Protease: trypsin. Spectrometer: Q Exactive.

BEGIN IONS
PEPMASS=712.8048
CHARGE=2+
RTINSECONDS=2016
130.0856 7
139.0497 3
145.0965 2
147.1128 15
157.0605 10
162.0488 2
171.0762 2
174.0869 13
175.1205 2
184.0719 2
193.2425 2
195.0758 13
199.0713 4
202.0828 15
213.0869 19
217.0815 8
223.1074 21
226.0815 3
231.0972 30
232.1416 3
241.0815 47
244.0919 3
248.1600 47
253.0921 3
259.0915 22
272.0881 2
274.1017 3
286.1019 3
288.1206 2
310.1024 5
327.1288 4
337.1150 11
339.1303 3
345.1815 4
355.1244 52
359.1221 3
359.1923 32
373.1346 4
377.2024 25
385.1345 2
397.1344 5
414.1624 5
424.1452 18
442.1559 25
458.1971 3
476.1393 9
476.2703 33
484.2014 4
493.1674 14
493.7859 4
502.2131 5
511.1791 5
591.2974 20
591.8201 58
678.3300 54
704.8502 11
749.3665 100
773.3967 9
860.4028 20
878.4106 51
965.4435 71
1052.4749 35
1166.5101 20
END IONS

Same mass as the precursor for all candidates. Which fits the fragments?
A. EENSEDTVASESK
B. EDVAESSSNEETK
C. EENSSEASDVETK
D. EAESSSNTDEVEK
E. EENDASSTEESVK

Chosen: C (EENSSEASDVETK). Matches among the b and y ions: 6 for A, 3 for B, 13 for C, 1 for D and 6 for E.

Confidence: very high, 99%
Annotation: 130.0856 [y1-17], 147.1128 [y1], 174.0869 [internal NS-28], 184.0719 [internal NS-18], 199.0713 [internal SE-18], 202.0828 [internal NS], 217.0815 [internal SE], 226.0815 [internal EN-18], 231.0972 [a2], 241.0815 [b2-18], 244.0919 [internal EN], 248.1600 [y2], 259.0915 [b2], 274.1017 [internal ASD], 288.1206 [internal SEA], 355.1244 [b3-18], 359.1923 [y3-18], 373.1346 [b3], 377.2024 [y3], 442.1559 [b4-18], 476.2703 [y4], 591.2974 [y5], 678.3300 [y6], 749.3665 [y7], 860.4028 [y8-18], 878.4106 [y8], 965.4435 [y9], 1052.4749 [y10], 1166.5101 [y11]